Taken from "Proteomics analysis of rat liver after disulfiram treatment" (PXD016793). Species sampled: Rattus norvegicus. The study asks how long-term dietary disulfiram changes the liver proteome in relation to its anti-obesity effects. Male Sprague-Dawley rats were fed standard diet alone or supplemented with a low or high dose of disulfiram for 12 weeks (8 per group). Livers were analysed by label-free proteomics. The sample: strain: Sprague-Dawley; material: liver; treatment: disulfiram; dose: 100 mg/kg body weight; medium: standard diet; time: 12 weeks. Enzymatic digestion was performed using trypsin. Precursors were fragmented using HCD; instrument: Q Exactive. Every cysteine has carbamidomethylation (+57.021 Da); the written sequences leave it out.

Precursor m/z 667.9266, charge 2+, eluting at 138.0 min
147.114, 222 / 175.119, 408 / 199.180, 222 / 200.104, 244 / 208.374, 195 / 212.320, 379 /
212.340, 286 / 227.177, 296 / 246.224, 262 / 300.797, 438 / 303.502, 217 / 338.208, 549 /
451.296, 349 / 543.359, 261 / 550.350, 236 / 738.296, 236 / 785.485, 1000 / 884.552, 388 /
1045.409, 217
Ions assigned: 175.119 = y1+, 338.208 = b3+, 451.296 = b4+, 543.359 = y5+, 550.350 = b5+, 785.485 = y7+, 884.552 = y8+
Proposed sequence: [Gln->pyro-Glu]-QLLLVELAALLR (highly likely)
Explained intensity: 50%
Bond coverage: 5 of 11
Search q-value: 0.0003
Neutral mass: 1333.839 Da
Residues whose order the peaks leave open: Q1-L3, E6-L7, A8-L11